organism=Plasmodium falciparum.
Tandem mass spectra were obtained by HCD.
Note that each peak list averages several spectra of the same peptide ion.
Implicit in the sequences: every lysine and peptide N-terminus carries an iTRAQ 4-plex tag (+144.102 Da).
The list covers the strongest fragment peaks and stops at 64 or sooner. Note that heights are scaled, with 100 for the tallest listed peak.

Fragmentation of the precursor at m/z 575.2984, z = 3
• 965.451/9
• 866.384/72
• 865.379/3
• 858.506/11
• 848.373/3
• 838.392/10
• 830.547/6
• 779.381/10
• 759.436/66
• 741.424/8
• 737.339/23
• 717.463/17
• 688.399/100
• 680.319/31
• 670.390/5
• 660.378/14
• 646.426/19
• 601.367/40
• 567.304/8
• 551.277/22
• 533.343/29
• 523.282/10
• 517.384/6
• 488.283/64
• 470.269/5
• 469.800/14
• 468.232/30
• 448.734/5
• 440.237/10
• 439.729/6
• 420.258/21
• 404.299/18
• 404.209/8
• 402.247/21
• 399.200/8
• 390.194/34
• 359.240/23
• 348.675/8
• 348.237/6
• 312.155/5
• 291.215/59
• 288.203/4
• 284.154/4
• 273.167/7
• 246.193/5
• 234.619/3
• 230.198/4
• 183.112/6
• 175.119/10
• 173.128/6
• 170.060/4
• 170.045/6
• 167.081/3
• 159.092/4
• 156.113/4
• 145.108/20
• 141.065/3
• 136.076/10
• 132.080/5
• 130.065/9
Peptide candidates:
* QMFEGEVASLEALR (secure)
Cleavages seen: 13 of 13
Matched peaks: 688.40 is y6, 866.38 is b6, 759.44 is y7, 488.28 is y4, 601.37 is y5, 680.32 is b4, 737.34 is b5, 359.24 is y3, 551.28 is b3, 145.11 is tag ion, 858.51 is y8, 523.28 is a3, 175.12 is y1, 838.39 is a6, 965.45 is b7, 404.21 is b2, 741.42 is y7-H2O, 273.17 is b1, 470.27 is y4-H2O, 670.39 is y6-H2O, 288.20 is y2, 848.37 is b6-H2O